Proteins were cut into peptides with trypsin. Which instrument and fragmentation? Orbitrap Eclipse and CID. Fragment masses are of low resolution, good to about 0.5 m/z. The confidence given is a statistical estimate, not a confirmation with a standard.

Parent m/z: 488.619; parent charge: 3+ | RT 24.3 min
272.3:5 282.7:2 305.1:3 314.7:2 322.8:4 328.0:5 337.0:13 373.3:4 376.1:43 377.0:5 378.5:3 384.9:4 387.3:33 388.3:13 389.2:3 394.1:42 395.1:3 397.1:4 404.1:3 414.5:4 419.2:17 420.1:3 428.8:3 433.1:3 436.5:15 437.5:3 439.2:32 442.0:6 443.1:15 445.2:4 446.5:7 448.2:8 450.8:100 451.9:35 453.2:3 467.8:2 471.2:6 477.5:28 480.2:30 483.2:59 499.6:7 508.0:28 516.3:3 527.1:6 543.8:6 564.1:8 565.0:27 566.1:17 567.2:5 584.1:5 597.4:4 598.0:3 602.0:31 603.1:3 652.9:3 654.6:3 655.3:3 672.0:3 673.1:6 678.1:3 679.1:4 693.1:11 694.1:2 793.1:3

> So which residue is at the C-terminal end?
That is lysine (K).

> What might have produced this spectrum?
[TMTpro]-HTENLNK[TMTpro] 85% or something unlisted 15%

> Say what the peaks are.
450.8 is y1, 394.1 is b4(2+), 451.9 is y1 M+1, 565.0 is y2, 337.0 is b3(2+), 442.0 is b1